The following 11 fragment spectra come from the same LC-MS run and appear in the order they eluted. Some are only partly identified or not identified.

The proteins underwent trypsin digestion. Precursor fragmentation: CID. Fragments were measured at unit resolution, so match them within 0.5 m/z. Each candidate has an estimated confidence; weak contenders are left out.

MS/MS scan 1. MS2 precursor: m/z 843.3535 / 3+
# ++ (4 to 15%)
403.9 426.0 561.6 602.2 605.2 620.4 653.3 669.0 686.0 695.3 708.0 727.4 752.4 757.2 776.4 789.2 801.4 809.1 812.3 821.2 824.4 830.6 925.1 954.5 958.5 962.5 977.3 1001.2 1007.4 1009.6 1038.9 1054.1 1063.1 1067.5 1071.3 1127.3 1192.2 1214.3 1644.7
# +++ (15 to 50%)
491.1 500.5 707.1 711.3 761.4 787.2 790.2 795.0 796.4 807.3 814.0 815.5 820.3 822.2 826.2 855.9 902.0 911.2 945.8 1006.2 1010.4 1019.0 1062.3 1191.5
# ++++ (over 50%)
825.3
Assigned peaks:
m/z 403.9: y3+
m/z 491.1: y4+
m/z 707.1: y6+
m/z 820.3: y7+
m/z 1006.2: y9+
m/z 1127.3: y20++
m/z 795.0: y21+++
m/z 814.0: y22+++
m/z 653.3: b12++
m/z 761.4: b14++
m/z 790.2: b15++
m/z 911.2: b17++
m/z 954.5: b18++
m/z 1019.0: b19++
m/z 1062.3: b20++
m/z 602.2: y5-H2O+
m/z 1071.3: b10-H2O+
m/z 902.0: b17-H2O++
m/z 1010.4: b19-NH3++ or b19-H2O++
m/z 708.0: y6+ iso1
m/z 821.2: y7+ iso1
Suggested sequence: SGEN(deam)EAQKEDSEDTGELSESQEK as its M+1 isotope
Confidence: moderate
Other contenders: SGENEAQ(deam)KEDSEDTGELSESQEK as its M+1 isotope, very weak
Neutral mass: 2527.039 Da (M+1 peak)

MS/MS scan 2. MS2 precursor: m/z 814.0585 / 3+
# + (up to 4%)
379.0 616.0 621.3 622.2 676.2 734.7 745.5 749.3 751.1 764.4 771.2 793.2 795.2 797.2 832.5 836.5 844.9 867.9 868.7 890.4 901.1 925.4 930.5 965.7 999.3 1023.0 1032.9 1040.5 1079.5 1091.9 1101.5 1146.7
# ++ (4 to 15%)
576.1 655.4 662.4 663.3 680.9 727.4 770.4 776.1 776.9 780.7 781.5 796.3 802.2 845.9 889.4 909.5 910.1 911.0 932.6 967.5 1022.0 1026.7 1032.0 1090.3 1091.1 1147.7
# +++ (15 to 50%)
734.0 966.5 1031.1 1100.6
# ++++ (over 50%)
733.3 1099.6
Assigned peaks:
m/z 889.4: y8+
m/z 680.9: y12++
m/z 745.5: y13++
m/z 966.5: y17++
m/z 1031.1: y18++
m/z 1099.6: y19++
m/z 621.3: b5+
m/z 1079.5: b9+
m/z 832.5: b14++
m/z 1040.5: b18++
m/z 1090.3: b19++
m/z 733.3: y19+++ or b6-NH3+
m/z 770.4: y20-H2O+++ or y20-NH3+++
m/z 776.1: b13++ or y20+++
m/z 890.4: y8+ iso1
Suggested sequence: IQHELEEAEERADIAESQ(deam)VNK as its M+1 isotope
Confidence: moderate
Other contenders: IQHELEEAEERADIAESQVN(deam)K as its M+1 isotope, very weak
Neutral mass: 2439.154 Da (M+1 peak)

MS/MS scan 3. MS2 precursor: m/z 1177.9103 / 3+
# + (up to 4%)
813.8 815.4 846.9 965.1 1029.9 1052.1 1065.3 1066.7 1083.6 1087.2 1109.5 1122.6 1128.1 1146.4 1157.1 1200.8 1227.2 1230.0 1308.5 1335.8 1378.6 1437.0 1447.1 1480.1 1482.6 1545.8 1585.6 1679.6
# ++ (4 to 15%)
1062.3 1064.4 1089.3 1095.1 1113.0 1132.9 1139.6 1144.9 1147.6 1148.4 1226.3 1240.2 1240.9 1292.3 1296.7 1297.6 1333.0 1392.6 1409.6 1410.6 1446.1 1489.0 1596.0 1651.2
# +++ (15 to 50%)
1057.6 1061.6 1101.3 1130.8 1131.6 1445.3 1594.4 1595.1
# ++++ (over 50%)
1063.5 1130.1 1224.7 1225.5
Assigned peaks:
m/z 846.9: y18++
m/z 1061.6: y23++
m/z 1147.6: y25++
m/z 1240.2: y27++
m/z 1296.7: y28++
m/z 1445.3: y31++
m/z 1594.4: y34++
m/z 1063.5: y34+++
m/z 1101.3: y35+++
m/z 1109.5: b11+
m/z 1308.5: b13+
m/z 1409.6: b14+
m/z 1224.7: b27++
Suggested sequence: VMLPNSPEALGQATPGTSSGPGASSGPGGDHSELIVR as its M+1 isotope
Confidence: weak
Other contenders: none
Neutral mass: 3530.709 Da (M+1 peak)

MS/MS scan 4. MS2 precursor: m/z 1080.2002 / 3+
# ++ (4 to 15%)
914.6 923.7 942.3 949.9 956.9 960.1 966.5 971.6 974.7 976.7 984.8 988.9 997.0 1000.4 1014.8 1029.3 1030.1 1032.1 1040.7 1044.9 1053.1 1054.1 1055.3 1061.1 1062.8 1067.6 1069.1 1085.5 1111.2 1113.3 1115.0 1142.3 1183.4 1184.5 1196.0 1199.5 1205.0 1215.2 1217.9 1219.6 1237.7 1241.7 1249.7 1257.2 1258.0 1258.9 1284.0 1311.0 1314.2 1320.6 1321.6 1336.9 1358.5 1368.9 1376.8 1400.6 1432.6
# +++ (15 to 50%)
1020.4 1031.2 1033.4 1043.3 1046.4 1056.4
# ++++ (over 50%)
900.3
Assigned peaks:
m/z 1184.5: b13+
Suggested sequence: GEGTGPPLPLPPAQ(deam)PGAEGGGDRGAGDRPSPKDK as its M+2 isotope
Confidence: very weak
Other contenders: GEGTGPPLPLPPAQPGAEGGGDRGAGDRPSPKDK as its M+3 isotope, very weak; ARPGAAAVC(cam)TLGGTREIPLC(cam)AGC(cam)DQHILDR as its M+3 isotope, very weak
Neutral mass: 3237.579 Da (M+2 peak)

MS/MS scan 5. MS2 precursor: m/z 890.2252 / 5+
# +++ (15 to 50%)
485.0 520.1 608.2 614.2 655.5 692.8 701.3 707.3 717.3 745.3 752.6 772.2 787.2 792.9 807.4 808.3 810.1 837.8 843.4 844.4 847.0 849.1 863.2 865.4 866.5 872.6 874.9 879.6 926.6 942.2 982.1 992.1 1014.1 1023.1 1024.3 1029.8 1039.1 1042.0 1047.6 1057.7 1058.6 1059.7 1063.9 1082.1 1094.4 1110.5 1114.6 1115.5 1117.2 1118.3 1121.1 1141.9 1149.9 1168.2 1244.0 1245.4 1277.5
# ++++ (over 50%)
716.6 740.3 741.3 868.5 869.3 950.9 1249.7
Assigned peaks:
m/z 787.2: y7+
m/z 1114.6: y19++
m/z 614.2: b5+
m/z 701.3: b6+
m/z 1277.5: b34+++
m/z 1149.9: y20++ or y30+++
Suggested sequence: HEAFESDLAAHQDRVEQIAAIAQELNELDYHDAVNVNDR as its M+1 isotope
Confidence: weak
Other contenders: HEAFESDLAAHQDRVEQ(deam)IAAIAQELNELDYHDAVNVNDR, very weak; HEAFESDLAAHQ(deam)DRVEQIAAIAQELNELDYHDAVNVNDR, very weak
Neutral mass: 4446.090 Da (M+1 peak)

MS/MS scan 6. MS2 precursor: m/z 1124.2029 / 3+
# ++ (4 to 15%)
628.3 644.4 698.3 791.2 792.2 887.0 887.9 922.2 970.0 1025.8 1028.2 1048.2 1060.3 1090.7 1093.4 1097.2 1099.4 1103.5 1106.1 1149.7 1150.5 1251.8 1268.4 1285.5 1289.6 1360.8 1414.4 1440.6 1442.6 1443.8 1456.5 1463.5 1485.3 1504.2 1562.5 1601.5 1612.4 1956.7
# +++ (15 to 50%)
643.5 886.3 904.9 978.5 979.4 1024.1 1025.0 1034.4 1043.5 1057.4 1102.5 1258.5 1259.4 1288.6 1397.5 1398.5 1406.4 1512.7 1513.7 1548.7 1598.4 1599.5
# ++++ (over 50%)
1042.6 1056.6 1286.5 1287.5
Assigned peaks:
m/z 1102.5: y10+
m/z 1286.5: y12+
m/z 886.3: y16++
m/z 1056.6: y19++
m/z 1258.5: b10+
m/z 1598.4: b13+
m/z 904.9: b15++
m/z 978.5: b16++
m/z 1042.6: b17++
m/z 1406.4: b24++
m/z 1463.5: b25++
m/z 1512.7: b26++
m/z 1612.4: b28++
m/z 1397.5: b24-H2O++ or y13-NH3+
m/z 1103.5: y10+ iso1
m/z 1259.4: b10+ iso1
m/z 1287.5: y12+ iso1
m/z 1599.5: b13+ iso1
Suggested sequence: FILDGWHEMEPENPLFQPSPSMN(deam)NLVAQK as its M+1 isotope
Confidence: strong
Other contenders: none
Theoretical neutral mass: 3368.5846 Da | Backbone bonds with an ion: 10 of 28 | Neutral mass: 3369.587 Da (M+1 peak)

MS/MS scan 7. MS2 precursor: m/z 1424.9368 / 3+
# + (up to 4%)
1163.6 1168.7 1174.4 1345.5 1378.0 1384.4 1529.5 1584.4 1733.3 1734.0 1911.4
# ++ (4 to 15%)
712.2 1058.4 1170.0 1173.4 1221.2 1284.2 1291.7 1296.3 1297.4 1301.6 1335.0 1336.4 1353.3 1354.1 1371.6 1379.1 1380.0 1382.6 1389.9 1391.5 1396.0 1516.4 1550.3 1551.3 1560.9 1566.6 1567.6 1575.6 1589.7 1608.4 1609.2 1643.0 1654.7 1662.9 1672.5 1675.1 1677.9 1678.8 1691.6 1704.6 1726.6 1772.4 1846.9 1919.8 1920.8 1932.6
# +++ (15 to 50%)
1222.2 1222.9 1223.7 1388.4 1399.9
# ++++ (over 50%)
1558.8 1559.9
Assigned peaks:
m/z 1058.4: y9+
m/z 1173.4: y10+
m/z 1301.6: y11+
m/z 1932.6: y17+
m/z 1168.7: y20++
m/z 1516.4: y26++
m/z 1734.0: y30++
m/z 1550.3: b27++
m/z 1174.4: y10+ iso1
Suggested sequence: EGVMEFLLANHPLDC(cam)PIC(cam)DQGGEC(cam)DLQDQSMMFGSDR as its M+1 isotope
Confidence: moderate
Other contenders: EGVMEFLLANHPLDC(cam)PIC(cam)DQ(deam)GGEC(cam)DLQDQSMMFGSDR, very weak
Neutral mass: 4271.789 Da (M+1 peak)

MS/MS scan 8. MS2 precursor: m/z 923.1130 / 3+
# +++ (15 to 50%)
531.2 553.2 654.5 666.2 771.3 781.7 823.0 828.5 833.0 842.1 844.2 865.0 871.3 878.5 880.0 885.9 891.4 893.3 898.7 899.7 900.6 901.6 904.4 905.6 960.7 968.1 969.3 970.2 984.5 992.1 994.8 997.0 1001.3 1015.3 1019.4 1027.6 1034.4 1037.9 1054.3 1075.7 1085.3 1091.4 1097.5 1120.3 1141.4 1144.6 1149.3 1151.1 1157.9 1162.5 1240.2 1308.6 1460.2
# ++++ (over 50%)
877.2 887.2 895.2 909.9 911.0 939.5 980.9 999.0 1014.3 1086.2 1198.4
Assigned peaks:
m/z 553.2: y5+
m/z 666.2: y6+
m/z 1097.5: y10+
m/z 654.5: y12++
m/z 877.2: y17++
m/z 970.2: y18++
m/z 771.3: b6+
m/z 828.5: b7+
m/z 1014.3: b8+
m/z 1085.3: b9+
m/z 1157.9: b21++
m/z 1144.6: a10+
m/z 1015.3: b8+ iso1
Suggested sequence: WENPLMGWASTADPLSNMVLTFSAK as its M+1 isotope
Confidence: weak
Other contenders: none
Neutral mass: 2766.317 Da (M+1 peak)

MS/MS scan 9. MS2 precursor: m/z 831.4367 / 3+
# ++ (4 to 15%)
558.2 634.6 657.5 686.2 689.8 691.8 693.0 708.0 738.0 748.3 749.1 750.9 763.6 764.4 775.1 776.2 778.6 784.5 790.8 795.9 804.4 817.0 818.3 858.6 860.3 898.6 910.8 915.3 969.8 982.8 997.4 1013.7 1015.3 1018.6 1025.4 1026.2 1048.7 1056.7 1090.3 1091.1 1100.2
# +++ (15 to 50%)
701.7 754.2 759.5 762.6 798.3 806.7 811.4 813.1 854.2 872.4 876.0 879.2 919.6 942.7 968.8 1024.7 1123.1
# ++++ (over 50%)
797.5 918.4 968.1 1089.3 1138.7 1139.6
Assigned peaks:
m/z 634.6: y11++
m/z 918.4: y16++
m/z 968.1: y17++
m/z 1024.7: y18++
m/z 1089.3: y19++
m/z 1138.7: y20++
m/z 558.2: b5+
m/z 898.6: b8+
m/z 691.8: y12++ or b13++
m/z 748.3: y13++ or b14++
m/z 997.4: y8+ or b9+
Suggested sequence: SEVELVQIVIDGVNYLVDCEKK
Confidence: strong
Other contenders: none
Theoretical neutral mass: 2491.2880 Da | Error: +0.1 ppm | Backbone bonds with an ion: 7 of 21 | Neutral mass: 2491.288 Da

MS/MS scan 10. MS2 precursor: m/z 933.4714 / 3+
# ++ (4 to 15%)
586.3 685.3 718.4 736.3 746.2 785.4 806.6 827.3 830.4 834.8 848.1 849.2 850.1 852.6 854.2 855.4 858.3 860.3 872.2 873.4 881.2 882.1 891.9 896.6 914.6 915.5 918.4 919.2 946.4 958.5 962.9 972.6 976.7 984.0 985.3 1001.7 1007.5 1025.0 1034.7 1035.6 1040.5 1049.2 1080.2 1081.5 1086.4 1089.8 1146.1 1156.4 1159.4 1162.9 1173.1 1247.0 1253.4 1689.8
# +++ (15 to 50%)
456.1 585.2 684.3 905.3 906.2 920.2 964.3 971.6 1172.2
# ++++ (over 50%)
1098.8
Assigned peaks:
m/z 456.1: y4+
m/z 585.2: y5+
m/z 684.3: y6+
m/z 785.4: y7+
m/z 872.2: y8+
m/z 971.6: y9+
m/z 914.6: b16++
m/z 964.3: b17++
m/z 1007.5: b18++
m/z 1172.2: b21++
m/z 905.3: b16-H2O++
m/z 1098.8: b20-H2O++
m/z 1247.0: b23-H2O++
m/z 849.2: b15-H2O++ or b15-NH3++
m/z 873.4: y8+ iso1
m/z 972.6: y9+ iso1
Suggested sequence: VFQSNANYAENFIQ(deam)SIVSTVEPALR
Confidence: very weak
Other contenders: VFQSNANYAEN(deam)FIQSIVSTVEPALR, very weak; VFQSN(deam)ANYAENFIQSIVSTVEPALR, very weak; VFQSNAN(deam)YAENFIQSIVSTVEPALR, very weak
Neutral mass: 2797.392 Da

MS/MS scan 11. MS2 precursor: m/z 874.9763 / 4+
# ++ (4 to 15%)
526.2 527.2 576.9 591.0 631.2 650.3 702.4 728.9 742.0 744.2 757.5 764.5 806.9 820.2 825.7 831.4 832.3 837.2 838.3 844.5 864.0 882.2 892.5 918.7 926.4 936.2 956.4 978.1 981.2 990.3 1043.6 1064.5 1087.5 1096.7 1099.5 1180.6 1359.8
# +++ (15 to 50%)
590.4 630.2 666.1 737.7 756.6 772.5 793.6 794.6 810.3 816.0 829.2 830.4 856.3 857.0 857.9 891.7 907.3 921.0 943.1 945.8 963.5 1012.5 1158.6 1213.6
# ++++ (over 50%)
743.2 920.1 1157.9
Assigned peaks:
m/z 844.5: y7+
m/z 891.7: y17++
m/z 956.4: y19++
m/z 990.3: b9+
m/z 829.2: b17++
m/z 857.9: b18++
m/z 943.1: b20++
Suggested sequence: VAGMLQNFEGNAVAAIAGGLVDAEALVALKDLLN(deam)K
Confidence: very weak
Other contenders: VAGMLQNFEGNAVAAIAGGLVDAEALVALKDLLNK as its M+1 isotope, very weak
Neutral mass: 3495.876 Da